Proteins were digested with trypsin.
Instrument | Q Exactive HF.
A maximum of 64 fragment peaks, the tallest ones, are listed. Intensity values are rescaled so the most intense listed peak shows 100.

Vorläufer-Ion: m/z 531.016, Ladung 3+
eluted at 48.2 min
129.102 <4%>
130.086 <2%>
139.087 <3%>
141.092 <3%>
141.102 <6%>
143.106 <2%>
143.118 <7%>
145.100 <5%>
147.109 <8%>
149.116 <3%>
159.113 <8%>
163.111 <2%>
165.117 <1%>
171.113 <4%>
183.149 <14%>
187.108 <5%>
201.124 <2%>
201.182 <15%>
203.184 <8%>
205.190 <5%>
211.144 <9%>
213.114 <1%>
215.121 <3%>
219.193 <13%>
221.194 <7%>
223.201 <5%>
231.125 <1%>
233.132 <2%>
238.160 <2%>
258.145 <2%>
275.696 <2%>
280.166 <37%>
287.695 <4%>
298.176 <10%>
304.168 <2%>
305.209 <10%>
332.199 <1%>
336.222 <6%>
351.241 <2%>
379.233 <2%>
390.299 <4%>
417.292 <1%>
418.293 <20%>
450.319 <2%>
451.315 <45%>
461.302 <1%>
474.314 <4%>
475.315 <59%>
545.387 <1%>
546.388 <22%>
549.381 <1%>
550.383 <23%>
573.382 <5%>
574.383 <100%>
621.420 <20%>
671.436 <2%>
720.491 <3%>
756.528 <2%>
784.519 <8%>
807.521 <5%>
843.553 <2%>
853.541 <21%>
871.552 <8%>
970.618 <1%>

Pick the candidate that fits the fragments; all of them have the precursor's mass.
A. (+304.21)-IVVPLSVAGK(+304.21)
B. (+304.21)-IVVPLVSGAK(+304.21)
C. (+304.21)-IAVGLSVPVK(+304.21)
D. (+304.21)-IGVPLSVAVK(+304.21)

D, sequence (+304.21)-IGVPLSVAVK(+304.21).

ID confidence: very strong
Interpreted peaks: 143.118 VA-CO internal; 159.113 SV-CO internal; 171.113 VA internal; 183.149 PL-CO internal; 187.108 SV internal; 201.124 LS internal; 211.144 PL internal; 258.145 SVA internal; 275.696 y2^2; 280.166 PLS-H2O internal; 298.176 PLS internal; 305.209 tag ion; 390.299 a1; 418.293 b1; 451.315 y1; 475.315 b2; 546.388 a3; 550.383 y2; 574.383 b3; 621.420 y3; 671.436 b4; 720.491 y4; 756.528 a5; 784.519 b5; 807.521 y5; 843.553 a6; 853.541 b6-H2O; 871.552 b6; 970.618 b7